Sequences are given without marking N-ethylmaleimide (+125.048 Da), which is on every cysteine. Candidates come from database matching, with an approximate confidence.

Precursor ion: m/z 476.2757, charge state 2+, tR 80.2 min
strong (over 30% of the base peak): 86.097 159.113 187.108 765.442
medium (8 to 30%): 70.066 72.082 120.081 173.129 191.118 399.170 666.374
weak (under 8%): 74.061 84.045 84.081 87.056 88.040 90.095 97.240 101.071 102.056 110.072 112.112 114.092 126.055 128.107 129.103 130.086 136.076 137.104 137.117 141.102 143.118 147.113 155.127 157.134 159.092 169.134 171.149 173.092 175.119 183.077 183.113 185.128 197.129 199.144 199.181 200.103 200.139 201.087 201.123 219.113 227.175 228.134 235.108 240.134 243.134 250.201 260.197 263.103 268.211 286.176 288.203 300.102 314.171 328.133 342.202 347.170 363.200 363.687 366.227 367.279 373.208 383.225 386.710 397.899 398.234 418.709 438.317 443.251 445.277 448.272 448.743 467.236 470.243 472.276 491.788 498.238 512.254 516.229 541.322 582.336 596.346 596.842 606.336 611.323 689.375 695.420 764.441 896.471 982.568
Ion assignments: y1 (155.127), y2 (268.211), y3 (367.279), y4 (438.317), y5 (666.374), y6 (765.442), y6^2 (383.225), b2 (187.108), b3 (286.176), y1-18 (137.117), y2-18 (250.201), a2 (159.113), int(VV-28) (171.149), int(VV) (199.144), int(CA) (300.102), int(VC) (328.133), int(VCA) (399.170), int(VVCA) (498.238), int(CAVL) (512.254), V immonium (72.082), L/I immonium (86.097)
Peptide: SVVCAVLK[Label:13C(6)15N(2)]
Chance of being right: 0.99
Mods: a heavy SILAC label on K8 | Elemental formula: C36[13C]6H74N8[15N]2O12S | Calculated monoisotopic mass: 950.5350 Da | Precursor mass error: +1.9 ppm | Bond coverage: 6 of 7 | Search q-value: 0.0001 | Residues whose order the peaks leave open: S1-V2

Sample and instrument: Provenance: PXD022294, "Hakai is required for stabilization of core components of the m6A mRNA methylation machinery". Taxon: Drosophila melanogaster. The sample: strain: S2R+; material: cells; silac mix: Hakai knockdown (heavy) vs lacZ control knockdown (light), forward. Digestion protease: trypsin. The fragmentation method was HCD, and the measurements were made on Q Exactive Plus.